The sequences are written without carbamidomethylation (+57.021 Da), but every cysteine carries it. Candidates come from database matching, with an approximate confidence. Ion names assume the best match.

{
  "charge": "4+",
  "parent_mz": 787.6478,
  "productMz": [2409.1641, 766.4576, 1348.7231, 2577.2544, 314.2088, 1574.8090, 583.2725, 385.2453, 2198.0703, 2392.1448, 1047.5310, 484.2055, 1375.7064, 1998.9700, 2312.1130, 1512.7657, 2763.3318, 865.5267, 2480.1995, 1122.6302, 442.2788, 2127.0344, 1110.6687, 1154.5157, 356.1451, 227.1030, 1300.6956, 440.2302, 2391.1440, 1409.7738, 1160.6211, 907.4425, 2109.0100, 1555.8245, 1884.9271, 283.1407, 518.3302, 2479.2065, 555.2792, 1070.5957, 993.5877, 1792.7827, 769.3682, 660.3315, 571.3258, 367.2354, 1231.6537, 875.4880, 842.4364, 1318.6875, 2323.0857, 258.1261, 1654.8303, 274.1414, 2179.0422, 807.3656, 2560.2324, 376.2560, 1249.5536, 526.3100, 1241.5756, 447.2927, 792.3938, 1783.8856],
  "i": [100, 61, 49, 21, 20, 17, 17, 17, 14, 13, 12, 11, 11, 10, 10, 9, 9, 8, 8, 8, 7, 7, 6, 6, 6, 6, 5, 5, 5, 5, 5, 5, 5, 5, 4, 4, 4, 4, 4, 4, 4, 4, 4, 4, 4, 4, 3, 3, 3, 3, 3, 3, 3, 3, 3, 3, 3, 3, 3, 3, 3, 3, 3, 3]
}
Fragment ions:
y3 +TKK 376.2560
y4 +A 447.2927
y5 +A 518.3302
y8 +EEV 875.4880
y10 +GD 1047.5310
y11 +L 1160.6211
y12 +A 1231.6537
y13 +S 1318.6875
y13+++ 440.2302
y14 +G 1375.7064
y15 +H 1512.7657
y17 +AA 1654.8303
y18 +E 1783.8856
y19 +T 1884.9271
y20 +N 1998.9700
y21 +Q 2127.0344
y22 +A 2198.0703
y23 +N 2312.1130
y24 +P 2409.1641
y25 +A 2480.1995
y26 +P 2577.2544
y27 +W 2763.3318
b3 +SII 314.2088
b4 +A 385.2453
b5 +W 571.3258
y21-H2O 2109.0100
y24-H2O 2391.1440
y24-NH3 2392.1448
y26-NH3 2560.2324
b4-H2O 367.2354
int. AW 258.1261
int. APN 283.1407
Sequences that fit:
- SIIAWPAPNAQNTEAAHGSALGDEEVAATKK, 0.99
Mods: none
Mass error: -0.4 ppm
Share of listed intensity explained: 54%
Bonds covered: 22 of 30
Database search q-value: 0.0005
Species: Streptomyces rimosus
Stretches of unproven order: S1-I3, G22-D23, E24-V26, T29-K31

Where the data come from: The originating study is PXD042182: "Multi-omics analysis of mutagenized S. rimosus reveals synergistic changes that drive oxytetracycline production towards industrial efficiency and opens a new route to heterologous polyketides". The origin of the sample is Streptomyces rimosus subsp. rimosus. Experimental condition: material: cells. Proteolysis: trypsin. MS/MS acquired on Q Exactive HF. The peak lists were processed by MaxQuant, which moves fragments of known charge to their 1+ m/z.